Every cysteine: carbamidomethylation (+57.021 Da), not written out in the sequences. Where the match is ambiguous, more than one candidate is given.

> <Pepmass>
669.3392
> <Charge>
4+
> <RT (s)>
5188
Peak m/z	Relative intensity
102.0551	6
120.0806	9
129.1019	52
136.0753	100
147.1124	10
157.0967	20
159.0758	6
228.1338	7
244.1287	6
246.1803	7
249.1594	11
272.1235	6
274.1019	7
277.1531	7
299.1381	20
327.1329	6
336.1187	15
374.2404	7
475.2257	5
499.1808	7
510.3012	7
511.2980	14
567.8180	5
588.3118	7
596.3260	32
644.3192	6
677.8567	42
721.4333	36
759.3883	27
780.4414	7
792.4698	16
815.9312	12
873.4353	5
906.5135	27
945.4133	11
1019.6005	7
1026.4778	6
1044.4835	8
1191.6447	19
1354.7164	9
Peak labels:
y1: 147.1124
y2: 246.1803
y3: 374.2404
y4: 511.2980
y6: 721.4333
y7: 792.4698
y8: 906.5135
y9: 1019.6005
y9^2: 510.3012
y10^2: 567.8180
y11: 1191.6447
y11^2: 596.3260
y12: 1354.7164
y12^2: 677.8567
y13^2: 759.3883
y14^2: 815.9312
b2: 157.0967
b3: 244.1287
b7: 644.3192
b10: 945.4133
b11: 1044.4835
b11-18: 1026.4778
a2: 129.1019
internal SA: 159.0758
internal IN: 228.1338
internal LY-28: 249.1594
internal GDV: 272.1235
internal SAD: 274.1019
internal LY: 277.1531
internal YY-28: 299.1381
internal YY: 327.1329
internal YGD: 336.1187
internal YYGD: 499.1808
imm. E: 102.0551
imm. Y: 136.0753
Candidate sequences:
  GVSADTLEGDVLYYGDINAPIHQVK, probability 99%
Modified residues: none | Chemical formula: C119H184N30O40 | Monoisotopic mass: 2673.3286 Da | Precursor mass error: -0.3 ppm | Explained intensity: 95% | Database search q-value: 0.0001 | Measured neutral mass: 2673.328 Da

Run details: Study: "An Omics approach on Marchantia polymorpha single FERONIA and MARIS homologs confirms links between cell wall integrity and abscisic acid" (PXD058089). Origin (species): Marchantia polymorpha. Experimental condition: run type: fraction series; material: thallus with rhizoids; pooled conditions: Tak-1, Tak-2, Mpfer-1, Mpmri-1; extract: strong cation exchange fractionation; fraction: SCX fraction 7. Digestion: trypsin. For these measurements the instrument was Q Exactive Plus and fragmentation was done by HCD.